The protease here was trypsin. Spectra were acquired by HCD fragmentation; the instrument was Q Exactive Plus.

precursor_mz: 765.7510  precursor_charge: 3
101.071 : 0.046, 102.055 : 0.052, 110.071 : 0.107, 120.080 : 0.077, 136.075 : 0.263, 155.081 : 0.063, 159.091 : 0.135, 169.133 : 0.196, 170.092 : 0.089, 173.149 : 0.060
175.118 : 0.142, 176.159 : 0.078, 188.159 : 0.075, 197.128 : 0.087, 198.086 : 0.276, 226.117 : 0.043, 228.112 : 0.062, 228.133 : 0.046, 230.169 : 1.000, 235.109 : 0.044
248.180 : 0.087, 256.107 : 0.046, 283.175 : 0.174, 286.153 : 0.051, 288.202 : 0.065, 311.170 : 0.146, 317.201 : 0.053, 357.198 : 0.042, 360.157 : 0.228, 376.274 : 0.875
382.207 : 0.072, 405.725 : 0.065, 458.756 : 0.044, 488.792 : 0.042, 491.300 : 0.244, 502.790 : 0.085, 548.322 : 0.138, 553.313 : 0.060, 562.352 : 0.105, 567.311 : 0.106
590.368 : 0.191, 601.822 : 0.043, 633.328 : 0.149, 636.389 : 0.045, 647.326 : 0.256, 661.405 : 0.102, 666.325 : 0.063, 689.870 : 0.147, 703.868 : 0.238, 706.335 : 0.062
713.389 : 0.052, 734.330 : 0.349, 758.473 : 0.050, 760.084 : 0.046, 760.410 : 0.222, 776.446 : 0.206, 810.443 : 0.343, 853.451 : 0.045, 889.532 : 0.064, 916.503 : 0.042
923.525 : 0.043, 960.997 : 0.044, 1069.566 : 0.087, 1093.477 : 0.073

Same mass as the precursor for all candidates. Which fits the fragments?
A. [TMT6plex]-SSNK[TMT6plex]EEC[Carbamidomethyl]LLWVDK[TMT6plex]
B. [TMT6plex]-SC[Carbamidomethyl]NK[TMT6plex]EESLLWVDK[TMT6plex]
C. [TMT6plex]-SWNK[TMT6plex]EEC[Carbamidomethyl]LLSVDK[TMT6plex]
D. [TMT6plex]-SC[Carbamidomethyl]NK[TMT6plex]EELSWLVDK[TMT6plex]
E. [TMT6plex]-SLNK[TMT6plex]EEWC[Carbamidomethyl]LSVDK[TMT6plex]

[TMT6plex]-SSNK[TMT6plex]EEC[Carbamidomethyl]LLWVDK[TMT6plex], candidate A. b and y ions that find a matching peak: 12 for A, 10 for B, 5 for C, 8 for D and 6 for E.

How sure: 90%
Explained peaks:
230.17 → tag ion
376.27 → y1
647.33 → b7^2+
491.30 → y2
703.87 → b8^2+
760.41 → b9^2+
776.45 → y4
590.37 → y3
159.09 → imm W
567.31 → b6^2+
502.79 → b5^2+
889.53 → y5
317.20 → b1
102.06 → imm E
760.08 → precursor-NH3^3+
853.45 → b10^2+